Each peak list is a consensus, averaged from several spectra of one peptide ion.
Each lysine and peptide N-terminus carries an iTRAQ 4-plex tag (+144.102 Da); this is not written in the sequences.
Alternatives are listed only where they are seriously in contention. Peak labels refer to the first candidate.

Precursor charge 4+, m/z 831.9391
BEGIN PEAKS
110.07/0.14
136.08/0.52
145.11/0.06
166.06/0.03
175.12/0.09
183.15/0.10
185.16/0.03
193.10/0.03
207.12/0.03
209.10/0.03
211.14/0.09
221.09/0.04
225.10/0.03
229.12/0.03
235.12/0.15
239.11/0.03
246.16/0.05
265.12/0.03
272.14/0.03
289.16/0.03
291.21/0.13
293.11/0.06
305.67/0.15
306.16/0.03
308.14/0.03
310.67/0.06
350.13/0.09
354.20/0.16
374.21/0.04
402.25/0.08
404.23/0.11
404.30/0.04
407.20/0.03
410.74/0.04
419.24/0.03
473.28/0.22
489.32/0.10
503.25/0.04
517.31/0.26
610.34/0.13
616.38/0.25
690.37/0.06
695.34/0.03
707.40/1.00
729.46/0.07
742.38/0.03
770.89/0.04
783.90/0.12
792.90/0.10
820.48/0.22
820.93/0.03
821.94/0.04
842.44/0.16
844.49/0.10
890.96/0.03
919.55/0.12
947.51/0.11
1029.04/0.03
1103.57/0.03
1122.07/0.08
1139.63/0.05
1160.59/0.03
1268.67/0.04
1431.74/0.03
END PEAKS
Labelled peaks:
m/z 707.40: y6
m/z 136.08: imm Y
m/z 517.31: b4
m/z 616.38: b5
m/z 473.28: y4
m/z 820.48: y7
m/z 354.20: y6++
m/z 842.44: b16++
m/z 235.12: PH internal
m/z 305.67: y5++
m/z 110.07: imm H
m/z 610.34: y5
m/z 919.55: y8
m/z 783.90: b15-H2O++
m/z 404.23: b3
m/z 947.51: b18++
m/z 844.49: b7
m/z 183.15: PI-CO internal
m/z 489.32: a4
m/z 792.90: b15++
m/z 175.12: y1
m/z 211.14: PI internal
m/z 350.13: YEG internal
m/z 1122.07: b21++
m/z 402.25: y3
m/z 729.46: b6
m/z 690.37: y6-NH3
m/z 293.11: YE internal
m/z 145.11: tag ion
m/z 1139.63: y10
m/z 246.16: b1
m/z 503.25: PIYE internal
m/z 374.21: PIY internal
m/z 410.74: y7++
m/z 1268.67: y11
m/z 221.09: GY internal
m/z 1103.57: b10
m/z 306.16: PHA internal
m/z 225.10: SH internal
m/z 265.12: YE-CO internal
m/z 1431.74: y12
m/z 1160.59: b11
m/z 209.10: HA internal
m/z 239.11: HT internal
m/z 272.14: y2-NH3
m/z 742.38: b14++
m/z 890.96: b17++
m/z 289.16: y2
m/z 419.24: LPHA internal
m/z 193.10: GY-CO internal
m/z 229.12: LD internal
m/z 207.12: PH-CO internal
m/z 1029.04: b19++
Likeliest peptide: TTGIVLDSGDGVSHTVPIYEGYVLPHAINR
Estimated confidence: 0.99
Monoisotopic mass: 3323.7272 Da
Matched intensity: 92%
Protein: Actin-2 (ACT2, Q8ILW9)
Residues: 148-177
Protein's organism: Plasmodium falciparum

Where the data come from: Derived from Plasmodium falciparum. Fragmentation = HCD.